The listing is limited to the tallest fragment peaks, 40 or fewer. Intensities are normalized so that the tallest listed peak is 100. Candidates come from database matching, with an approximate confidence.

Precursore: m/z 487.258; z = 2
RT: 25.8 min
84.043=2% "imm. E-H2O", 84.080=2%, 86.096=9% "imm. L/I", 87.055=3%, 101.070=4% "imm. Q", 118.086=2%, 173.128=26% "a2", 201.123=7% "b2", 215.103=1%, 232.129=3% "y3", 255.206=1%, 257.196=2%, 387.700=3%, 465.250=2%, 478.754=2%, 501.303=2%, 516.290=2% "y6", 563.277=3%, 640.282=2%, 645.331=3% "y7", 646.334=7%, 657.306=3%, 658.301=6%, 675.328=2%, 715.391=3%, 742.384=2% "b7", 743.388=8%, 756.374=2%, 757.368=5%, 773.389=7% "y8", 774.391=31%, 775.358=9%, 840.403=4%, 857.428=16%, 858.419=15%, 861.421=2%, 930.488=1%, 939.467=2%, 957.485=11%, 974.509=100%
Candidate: SLQERAGAAA (90%)
Calculated monoisotopic mass: 972.4989 Da
Intensity explained: 20%
Cleavages seen: 4 of 9
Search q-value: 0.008
Organism: Homo sapiens
Precursor neutral mass: 972.501 Da
Residues whose order the peaks leave open: S1-L2, R5-G7

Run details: Sample: Homo sapiens. Was there a digestion step? No, the peptides were measured without protease treatment. The peptides were measured on Orbitrap Fusion.